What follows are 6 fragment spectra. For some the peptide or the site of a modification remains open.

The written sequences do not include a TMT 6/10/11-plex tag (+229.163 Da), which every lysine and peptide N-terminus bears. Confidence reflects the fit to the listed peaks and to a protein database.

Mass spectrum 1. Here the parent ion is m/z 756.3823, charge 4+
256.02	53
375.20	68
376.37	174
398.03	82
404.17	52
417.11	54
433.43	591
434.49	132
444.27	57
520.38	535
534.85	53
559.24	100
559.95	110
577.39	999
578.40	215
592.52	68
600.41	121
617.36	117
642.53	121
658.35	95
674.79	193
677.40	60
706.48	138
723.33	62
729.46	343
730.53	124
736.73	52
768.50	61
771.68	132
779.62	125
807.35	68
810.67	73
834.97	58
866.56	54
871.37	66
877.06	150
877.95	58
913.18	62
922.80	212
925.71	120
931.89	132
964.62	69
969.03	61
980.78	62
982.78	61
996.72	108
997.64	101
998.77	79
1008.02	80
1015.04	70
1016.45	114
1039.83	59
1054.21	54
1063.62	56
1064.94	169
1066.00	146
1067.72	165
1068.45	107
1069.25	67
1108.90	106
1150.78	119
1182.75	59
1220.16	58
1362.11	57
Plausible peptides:
* TVAVEPVAADTT(+79.97)PDNAPAVSTEGSGK - 0.85
* TVAVEPVAADT(+79.97)TPDNAPAVSTEGSGK - 0.10
* TVAVEPVAADTTPDNAPAVS(+79.97)TEGSGK - 0.05
The peaks do not settle the modification site.
Ions assigned for the leading candidate:
256.02	53	?
375.20	68	?
376.37	174	y1
398.03	82	?
404.17	52	?
417.11	54	?
433.43	591	y2
434.49	132	y2 isotope
444.27	57	?
520.38	535	y3
534.85	53	?
559.24	100	?
559.95	110	?
577.39	999	y4
578.40	215	y4 isotope
592.52	68	?
600.41	121	b4
617.36	117	?
642.53	121	b11++
658.35	95	?
674.79	193	?
677.40	60	?
706.48	138	y5
723.33	62	?
729.46	343	b5
730.53	124	b5 isotope
736.73	52	?
768.50	61	?
771.68	132	?
779.62	125	?
807.35	68	?
810.67	73	?
834.97	58	?
866.56	54	?
871.37	66	?
877.06	150	?
877.95	58	?
913.18	62	?
922.80	212	b16-H2O++
925.71	120	b7
931.89	132	b16++
964.62	69	?
969.03	61	?
980.78	62	?
982.78	61	?
996.72	108	b8
997.64	101	?
998.77	79	?
1008.02	80	?
1015.04	70	?
1016.45	114	b19-H3PO4++
1039.83	59	?
1054.21	54	?
1063.62	56	?
1064.94	169	b19++
1066.00	146	?
1067.72	165	b9
1068.45	107	?
1069.25	67	?
1108.90	106	b20++
1150.78	119	?
1182.75	59	b10
1220.16	58	?
1362.11	57	?

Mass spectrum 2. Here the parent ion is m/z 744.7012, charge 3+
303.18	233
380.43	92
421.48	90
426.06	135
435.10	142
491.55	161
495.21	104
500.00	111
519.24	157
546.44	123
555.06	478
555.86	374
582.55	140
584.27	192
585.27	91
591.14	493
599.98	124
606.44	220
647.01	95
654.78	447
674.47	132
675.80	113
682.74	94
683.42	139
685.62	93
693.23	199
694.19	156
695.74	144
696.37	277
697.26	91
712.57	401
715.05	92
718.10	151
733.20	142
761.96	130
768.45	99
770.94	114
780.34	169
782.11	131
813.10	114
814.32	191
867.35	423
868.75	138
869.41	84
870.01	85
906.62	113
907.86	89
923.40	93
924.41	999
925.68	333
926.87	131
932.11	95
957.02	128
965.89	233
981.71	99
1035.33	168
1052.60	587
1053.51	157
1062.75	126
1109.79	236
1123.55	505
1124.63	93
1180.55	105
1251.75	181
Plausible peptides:
* QHSSAQLQAQGSSSSTDQR - 0.99
Ions assigned:
303.18	233	y2
380.43	92	?
421.48	90	?
426.06	135	?
435.10	142	?
491.55	161	b7++
495.21	104	b2
500.00	111	?
519.24	157	y4
546.44	123	?
555.06	478	?
555.86	374	?
582.55	140	?
584.27	192	?
585.27	91	?
591.14	493	b9++
599.98	124	?
606.44	220	y5
647.01	95	?
654.78	447	b10++
674.47	132	?
675.80	113	?
682.74	94	y13++
683.42	139	?
685.62	93	?
693.23	199	y6
694.19	156	?
695.74	144	?
696.37	277	?
697.26	91	?
712.57	401	?
715.05	92	?
718.10	151	?
733.20	142	?
761.96	130	?
768.45	99	?
770.94	114	?
780.34	169	y7
782.11	131	?
813.10	114	?
814.32	191	?
867.35	423	y8
868.75	138	?
869.41	84	y17++
870.01	85	?
906.62	113	?
907.86	89	?
923.40	93	?
924.41	999	y9
925.68	333	?
926.87	131	?
932.11	95	?
957.02	128	?
965.89	233	?
981.71	99	?
1035.33	168	?
1052.60	587	y10
1053.51	157	y10 isotope
1062.75	126	?
1109.79	236	?
1123.55	505	y11
1124.63	93	y11 isotope
1180.55	105	b9
1251.75	181	?

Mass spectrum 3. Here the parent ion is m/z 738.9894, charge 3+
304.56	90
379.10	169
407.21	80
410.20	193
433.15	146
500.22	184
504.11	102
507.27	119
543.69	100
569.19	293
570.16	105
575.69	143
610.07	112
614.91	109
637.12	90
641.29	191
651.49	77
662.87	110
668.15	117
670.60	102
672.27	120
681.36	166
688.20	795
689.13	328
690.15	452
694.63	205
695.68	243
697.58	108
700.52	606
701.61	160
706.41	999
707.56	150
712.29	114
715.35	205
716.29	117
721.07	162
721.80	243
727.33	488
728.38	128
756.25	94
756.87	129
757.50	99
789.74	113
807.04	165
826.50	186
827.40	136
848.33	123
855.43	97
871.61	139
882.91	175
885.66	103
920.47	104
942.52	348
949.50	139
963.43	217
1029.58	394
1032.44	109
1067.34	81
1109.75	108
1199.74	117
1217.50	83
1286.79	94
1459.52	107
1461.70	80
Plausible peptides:
* SSTNHGGQSTSSS(+79.97)PSAEER - 0.90
* SSTNHGGQSTSS(+79.97)SPSAEER - 0.05
The peaks do not settle the modification site.
Ions assigned for the leading candidate:
304.56	90	?
379.10	169	?
407.21	80	b6++
410.20	193	?
433.15	146	y3
500.22	184	?
504.11	102	?
507.27	119	?
543.69	100	b9++
569.19	293	?
570.16	105	?
575.69	143	?
610.07	112	?
614.91	109	?
637.12	90	?
641.29	191	?
651.49	77	?
662.87	110	?
668.15	117	?
670.60	102	?
672.27	120	?
681.36	166	?
688.20	795	y6
689.13	328	y6 isotope
690.15	452	?
694.63	205	?
695.68	243	?
697.58	108	?
700.52	606	?
701.61	160	?
706.41	999	parent-H3PO4+++
707.56	150	?
712.29	114	?
715.35	205	?
716.29	117	?
721.07	162	?
721.80	243	?
727.33	488	?
728.38	128	?
756.25	94	?
756.87	129	?
757.50	99	y7-H3PO4
789.74	113	?
807.04	165	y16-H3PO4++
826.50	186	?
827.40	136	?
848.33	123	?
855.43	97	y7
871.61	139	?
882.91	175	?
885.66	103	?
920.47	104	?
942.52	348	y8
949.50	139	?
963.43	217	?
1029.58	394	y9
1032.44	109	?
1067.34	81	?
1109.75	108	?
1199.74	117	?
1217.50	83	y11
1286.79	94	?
1459.52	107	y14
1461.70	80	?

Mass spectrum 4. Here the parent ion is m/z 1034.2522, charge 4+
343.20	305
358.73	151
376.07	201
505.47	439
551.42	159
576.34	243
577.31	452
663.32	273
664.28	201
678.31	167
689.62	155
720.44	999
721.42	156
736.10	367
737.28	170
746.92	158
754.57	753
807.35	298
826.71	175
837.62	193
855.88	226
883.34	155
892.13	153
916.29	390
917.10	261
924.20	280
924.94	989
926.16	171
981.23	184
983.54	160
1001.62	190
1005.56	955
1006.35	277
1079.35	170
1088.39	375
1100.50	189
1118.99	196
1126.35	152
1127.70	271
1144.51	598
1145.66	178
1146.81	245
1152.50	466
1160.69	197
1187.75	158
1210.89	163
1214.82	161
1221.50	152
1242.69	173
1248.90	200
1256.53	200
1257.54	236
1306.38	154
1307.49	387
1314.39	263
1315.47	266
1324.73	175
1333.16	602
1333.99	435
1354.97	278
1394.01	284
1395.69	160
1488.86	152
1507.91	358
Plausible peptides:
* IPES(+79.97)PTTTGSNIINIIYSQSTHPNSS(+79.97)PTSGSAEK - 0.40
* IPES(+79.97)PTTTGSNIINIIYSQSTHPNS(+79.97)SPTSGSAEK - 0.10
* IPES(+79.97)PTTTGSNIINIIYS(+79.97)QSTHPNSSPTSGSAEK - 0.05
* IPESPTTTGS(+79.97)NIINIIYSQSTHPNSS(+79.97)PTSGSAEK - 0.05
* something unlisted - 0.40
The peaks do not settle the modification site.
Ions assigned for the leading candidate:
343.20	305	b1
358.73	151	?
376.07	201	y1
505.47	439	y2
551.42	159	b3-H2O
576.34	243	y3
577.31	452	?
663.32	273	y4
664.28	201	?
678.31	167	?
689.62	155	?
720.44	999	y5
721.42	156	y5 isotope
736.10	367	y12++ or b4
737.28	170	?
746.92	158	?
754.57	753	b12++
807.35	298	y6
826.71	175	?
837.62	193	?
855.88	226	?
883.34	155	?
892.13	153	?
916.29	390	?
917.10	261	?
924.20	280	?
924.94	989	?
926.16	171	?
981.23	184	y25+++ or b16++
983.54	160	?
1001.62	190	?
1005.56	955	y8
1006.35	277	?
1079.35	170	?
1088.39	375	?
1100.50	189	?
1118.99	196	?
1126.35	152	?
1127.70	271	?
1144.51	598	y19++
1145.66	178	?
1146.81	245	?
1152.50	466	?
1160.69	197	?
1187.75	158	?
1210.89	163	?
1214.82	161	?
1221.50	152	?
1242.69	173	?
1248.90	200	?
1256.53	200	?
1257.54	236	y21++
1306.38	154	?
1307.49	387	?
1314.39	263	y22++
1315.47	266	?
1324.73	175	?
1333.16	602	?
1333.99	435	?
1354.97	278	?
1394.01	284	?
1395.69	160	?
1488.86	152	?
1507.91	358	b12

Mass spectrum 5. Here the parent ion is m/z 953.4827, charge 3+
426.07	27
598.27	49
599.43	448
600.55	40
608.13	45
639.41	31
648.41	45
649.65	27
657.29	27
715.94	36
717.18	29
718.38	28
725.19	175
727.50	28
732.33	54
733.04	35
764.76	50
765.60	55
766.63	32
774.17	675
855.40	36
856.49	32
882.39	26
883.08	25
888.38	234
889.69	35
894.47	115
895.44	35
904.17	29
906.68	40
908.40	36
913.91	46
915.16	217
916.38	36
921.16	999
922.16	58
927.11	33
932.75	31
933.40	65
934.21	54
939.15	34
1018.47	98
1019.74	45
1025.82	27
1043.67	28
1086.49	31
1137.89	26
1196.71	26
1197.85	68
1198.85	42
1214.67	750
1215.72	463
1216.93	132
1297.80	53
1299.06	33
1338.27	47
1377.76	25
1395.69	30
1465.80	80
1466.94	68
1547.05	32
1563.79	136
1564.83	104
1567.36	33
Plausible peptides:
* VNLTKNS(+79.97)PAT(+79.97)PVYQETAPGPR - 0.90
* VNLT(+79.97)KNSPAT(+79.97)PVYQETAPGPR - 0.10
The peaks do not settle the modification site.
Ions assigned for the leading candidate:
426.07	27	?
598.27	49	y6
599.43	448	b7-H3PO4++
600.55	40	?
608.13	45	y11++
639.41	31	?
648.41	45	?
649.65	27	?
657.29	27	?
715.94	36	?
717.18	29	?
718.38	28	?
725.19	175	y13-H2O++ or y13-NH3++
727.50	28	y7
732.33	54	?
733.04	35	?
764.76	50	?
765.60	55	?
766.63	32	?
774.17	675	b10-H3PO4++
855.40	36	y8
856.49	32	?
882.39	26	?
883.08	25	?
888.38	234	?
889.69	35	?
894.47	115	?
895.44	35	?
904.17	29	?
906.68	40	?
908.40	36	?
913.91	46	?
915.16	217	?
916.38	36	?
921.16	999	parent-H3PO4+++
922.16	58	?
927.11	33	?
932.75	31	?
933.40	65	?
934.21	54	?
939.15	34	?
1018.47	98	y9
1019.74	45	?
1025.82	27	?
1043.67	28	?
1086.49	31	?
1137.89	26	?
1196.71	26	?
1197.85	68	b7-H3PO4
1198.85	42	b7-H3PO4 isotope
1214.67	750	y11
1215.72	463	y11 isotope
1216.93	132	?
1297.80	53	y12-H3PO4
1299.06	33	?
1338.27	47	?
1377.76	25	?
1395.69	30	y12
1465.80	80	y14-H3PO4
1466.94	68	y14-H3PO4 isotope
1547.05	32	?
1563.79	136	y14
1564.83	104	y14 isotope
1567.36	33	?

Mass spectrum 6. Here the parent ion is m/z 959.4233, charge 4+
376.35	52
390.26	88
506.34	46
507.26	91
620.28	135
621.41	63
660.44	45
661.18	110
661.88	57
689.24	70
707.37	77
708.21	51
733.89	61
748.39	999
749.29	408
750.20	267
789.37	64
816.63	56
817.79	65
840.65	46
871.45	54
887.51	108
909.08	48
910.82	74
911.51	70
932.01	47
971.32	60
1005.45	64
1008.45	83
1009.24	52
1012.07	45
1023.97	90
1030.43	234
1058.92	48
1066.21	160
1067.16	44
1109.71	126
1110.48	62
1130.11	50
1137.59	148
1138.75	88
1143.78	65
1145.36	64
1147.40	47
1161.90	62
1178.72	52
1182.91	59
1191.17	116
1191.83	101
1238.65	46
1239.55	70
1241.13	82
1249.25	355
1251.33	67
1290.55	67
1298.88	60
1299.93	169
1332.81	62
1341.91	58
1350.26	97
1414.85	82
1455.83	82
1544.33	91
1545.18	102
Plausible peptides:
* YNLQPYETTDYSNEEQSQRSS(+79.97)SEEQQTQR - 0.40
* YNLQPYETTDYSNEEQSQRS(+79.97)SSEEQQTQR - 0.30
* YNLQPYETTDYSNEEQS(+79.97)QRSSSEEQQTQR - 0.10
* YNLQPYETTDYSNEEQSQRSSS(+79.97)EEQQTQR - 0.10
The peaks do not settle the modification site.
Ions assigned for the leading candidate:
376.35	52	?
390.26	88	?
506.34	46	?
507.26	91	b2
620.28	135	b3
621.41	63	b3 isotope
660.44	45	y5
661.18	110	?
661.88	57	?
689.24	70	?
707.37	77	?
708.21	51	?
733.89	61	?
748.39	999	b4
749.29	408	b4 isotope
750.20	267	?
789.37	64	y6
816.63	56	?
817.79	65	?
840.65	46	?
871.45	54	?
887.51	108	?
909.08	48	?
910.82	74	?
911.51	70	?
932.01	47	?
971.32	60	?
1005.45	64	y8
1008.45	83	b6
1009.24	52	?
1012.07	45	?
1023.97	90	?
1030.43	234	?
1058.92	48	?
1066.21	160	y17++
1067.16	44	?
1109.71	126	y18++
1110.48	62	?
1130.11	50	?
1137.59	148	b7
1138.75	88	b7 isotope
1143.78	65	?
1145.36	64	?
1147.40	47	?
1161.90	62	?
1178.72	52	?
1182.91	59	?
1191.17	116	y19++
1191.83	101	?
1238.65	46	b8
1239.55	70	y20-H2O++
1241.13	82	?
1249.25	355	?
1251.33	67	?
1290.55	67	?
1298.88	60	?
1299.93	169	?
1332.81	62	?
1341.91	58	?
1350.26	97	?
1414.85	82	?
1455.83	82	?
1544.33	91	y25++
1545.18	102	?

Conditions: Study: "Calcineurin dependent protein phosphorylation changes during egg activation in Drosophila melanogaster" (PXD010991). The sample under study is from Drosophila melanogaster. The study examines how the calcium-activated phosphatase calcineurin regulates protein phosphorylation and abundance during egg stimulation in Drosophila. Mature oocytes and activated unfertilized eggs from control females and from females with germline calcineurin perturbation (CanB2 knockdown or constitutively active CnA) were compared by TMT10plex-labelled global proteomics and TiO2-enriched phosphoproteomics. Recorded for this sample: material: mature oocytes and activated unfertilized eggs (mixed in TMT set); extract: global proteome (high-pH reversed-phase fractions combined); mixed conditions: control and calcineurin-perturbed germline, oocyte and activated egg. The protein sample was treated with trypsin for digestion. For these measurements the instrument was Orbitrap Fusion. Fragment masses are of low resolution, good to about 0.5 m/z.